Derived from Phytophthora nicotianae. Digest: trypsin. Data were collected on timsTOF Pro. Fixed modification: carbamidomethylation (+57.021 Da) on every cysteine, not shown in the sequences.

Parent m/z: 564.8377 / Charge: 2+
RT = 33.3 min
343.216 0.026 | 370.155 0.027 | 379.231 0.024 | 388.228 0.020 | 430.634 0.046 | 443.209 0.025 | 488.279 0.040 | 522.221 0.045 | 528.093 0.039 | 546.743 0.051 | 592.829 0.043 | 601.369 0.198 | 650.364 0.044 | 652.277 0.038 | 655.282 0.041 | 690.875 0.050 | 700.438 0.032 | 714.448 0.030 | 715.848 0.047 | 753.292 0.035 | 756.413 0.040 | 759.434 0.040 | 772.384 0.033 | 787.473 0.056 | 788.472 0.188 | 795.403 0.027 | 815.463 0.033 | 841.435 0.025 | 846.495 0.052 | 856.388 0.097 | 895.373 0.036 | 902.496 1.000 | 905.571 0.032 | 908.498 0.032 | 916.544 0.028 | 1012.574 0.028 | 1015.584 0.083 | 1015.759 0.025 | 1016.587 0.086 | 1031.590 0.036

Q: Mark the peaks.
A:
* 488.279 = y4
* 601.369 = y5 +L
* 700.438 = y6 +V
* 787.473 = y7 +S
* 902.496 = y8 +D
* 1015.584 = y9 +I
* 756.413 = b7
* 1016.587 = y9 iso1

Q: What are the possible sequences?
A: LIDSVLDVVR (prob. 99%)

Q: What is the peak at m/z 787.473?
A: The ion at m/z 787.473 is y7, corresponding to the last 7 residues (SVLDVVR), charge 1+.

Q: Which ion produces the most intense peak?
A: The signal at m/z 902.496 corresponds to y8, namely the last 8 residues (DSVLDVVR), charge 1+.

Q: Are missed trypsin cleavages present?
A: It has none.

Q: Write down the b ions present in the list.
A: b7.